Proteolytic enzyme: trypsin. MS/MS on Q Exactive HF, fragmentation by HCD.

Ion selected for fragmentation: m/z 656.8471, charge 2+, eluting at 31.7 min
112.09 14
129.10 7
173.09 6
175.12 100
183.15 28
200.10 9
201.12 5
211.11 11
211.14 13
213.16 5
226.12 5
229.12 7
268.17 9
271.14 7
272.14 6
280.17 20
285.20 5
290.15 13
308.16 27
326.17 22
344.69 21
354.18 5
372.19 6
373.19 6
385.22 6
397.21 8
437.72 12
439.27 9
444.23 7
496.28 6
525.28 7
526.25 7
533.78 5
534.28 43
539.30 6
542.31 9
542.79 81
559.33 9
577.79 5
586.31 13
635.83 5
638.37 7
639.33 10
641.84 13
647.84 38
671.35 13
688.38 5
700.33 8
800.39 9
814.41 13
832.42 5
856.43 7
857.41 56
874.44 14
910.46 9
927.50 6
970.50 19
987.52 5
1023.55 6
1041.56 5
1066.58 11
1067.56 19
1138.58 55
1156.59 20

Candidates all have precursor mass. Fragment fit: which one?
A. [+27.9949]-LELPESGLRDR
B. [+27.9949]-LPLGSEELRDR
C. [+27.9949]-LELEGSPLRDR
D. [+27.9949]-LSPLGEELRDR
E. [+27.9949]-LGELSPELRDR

D fits best.

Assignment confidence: 0.90
Annotation: 175.12 is y1 | 290.15 is y2 | 559.33 is y4 | 688.38 is y5 | 344.69 is y5++ | 874.44 is y7 | 437.72 is y7++ | 987.52 is y8 | 542.79 is y9++ | 586.31 is y10++ | 229.12 is b2 | 326.17 is b3 | 496.28 is b5 | 1023.55 is b9 | 1138.58 is b10 | 272.14 is y2-H2O | 542.31 is y4-NH3 | 671.35 is y5-NH3 | 800.39 is y6-NH3 | 856.43 is y7-H2O | 857.41 is y7-NH3 | 970.50 is y8-NH3 | 1067.56 is y9-NH3 | 533.78 is y9-H2O++ | 534.28 is y9-NH3++ | 577.79 is y10-NH3++ | 211.11 is b2-H2O | 308.16 is b3-H2O | 201.12 is a2 | 647.84 is precursor-H2O++ | 183.15 is internal-PL-CO | 211.14 is internal-PL | 268.17 is internal-PLG | 385.22 is internal-LRD | 397.21 is internal-PLGE | 526.25 is internal-PLGEE | 639.33 is internal-PLGEEL | 112.09 is immonium R-NH3